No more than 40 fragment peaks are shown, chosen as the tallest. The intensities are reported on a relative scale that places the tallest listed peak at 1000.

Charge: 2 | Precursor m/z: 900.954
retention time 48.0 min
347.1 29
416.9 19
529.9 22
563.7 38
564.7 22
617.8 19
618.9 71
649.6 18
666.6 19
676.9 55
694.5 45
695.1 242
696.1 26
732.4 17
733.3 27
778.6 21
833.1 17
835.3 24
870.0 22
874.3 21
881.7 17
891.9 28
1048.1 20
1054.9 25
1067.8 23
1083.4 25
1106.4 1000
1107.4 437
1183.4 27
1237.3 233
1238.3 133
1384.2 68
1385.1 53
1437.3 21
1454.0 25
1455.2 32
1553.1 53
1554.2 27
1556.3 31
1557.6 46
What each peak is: y3 at 347.1, y7 at 733.3, y10 at 1106.4, y11 at 1237.3, y15²⁺ at 835.3, b6 at 695.1, b10 at 1183.4, b6-H2O at 676.9, parent-H2O²⁺ at 891.9, b6+i at 696.1, y10+i at 1107.4, y11+i at 1238.3
Peptide candidates:
- MLGDFMPIYDATVVTK [99%]
Mods: none | Calculated monoisotopic mass: 1799.8838 Da | Share of listed intensity explained: 73% | Organism: Trichococcus patagoniensis | Neutral mass: 1799.893 Da

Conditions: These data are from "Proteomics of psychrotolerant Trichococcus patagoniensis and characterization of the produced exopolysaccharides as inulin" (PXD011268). Sample species: Trichococcus patagoniensis. Sample conditions: strain: DSM 18806T; material: cells; treatment: growth at 0 °C; extract: French press lysate, in-gel tryptic digest; fraction: gel slice b. Digested with trypsin. The measurements used LTQ Orbitrap as the mass spectrometer and CID for fragmentation. Fragment tolerance: 0.5 m/z.